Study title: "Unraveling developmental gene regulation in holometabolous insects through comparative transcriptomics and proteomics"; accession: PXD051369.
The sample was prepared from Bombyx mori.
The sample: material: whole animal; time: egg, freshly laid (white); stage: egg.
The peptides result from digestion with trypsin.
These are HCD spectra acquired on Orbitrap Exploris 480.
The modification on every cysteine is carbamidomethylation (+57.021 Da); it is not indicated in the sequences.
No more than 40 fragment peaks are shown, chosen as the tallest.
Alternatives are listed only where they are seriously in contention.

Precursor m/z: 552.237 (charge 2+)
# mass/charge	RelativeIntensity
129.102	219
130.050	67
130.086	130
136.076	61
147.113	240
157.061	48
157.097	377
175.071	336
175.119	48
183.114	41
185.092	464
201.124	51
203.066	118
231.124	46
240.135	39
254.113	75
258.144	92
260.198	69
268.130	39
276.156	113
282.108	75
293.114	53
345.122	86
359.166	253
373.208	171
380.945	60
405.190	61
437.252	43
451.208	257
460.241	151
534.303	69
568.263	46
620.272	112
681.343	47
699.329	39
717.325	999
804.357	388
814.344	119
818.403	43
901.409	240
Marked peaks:
y(1)+ +K: 147.113
y(2)+ +E: 276.156
y(3)+ +P: 373.208
y(4)+ +S: 460.241
y(5)+ +C: 620.272
y(6)+ +P: 717.325
y(6)++: 359.166
y(7)+ +S: 804.357
y(8)+ +P: 901.409
y(8)++: 451.208
b(2)+ +DS: 203.066
y(1)-H2O+: 129.102
y(1)-NH3+: 130.086
y(2)-H2O+: 258.144
b(3)-H2O+: 282.108
a(2)+: 175.071
int. SP-CO: 157.097
int. SP: 185.092
int. SPC: 345.122
Possible sequences:
1. DSPSPCSPEK: 99%
Modifications: only the fixed ones
Elemental formula: C44H70N12O19S
Intensity explained: 81%
Bonds covered: 8 of 9
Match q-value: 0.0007
Observed mass: 1102.459 Da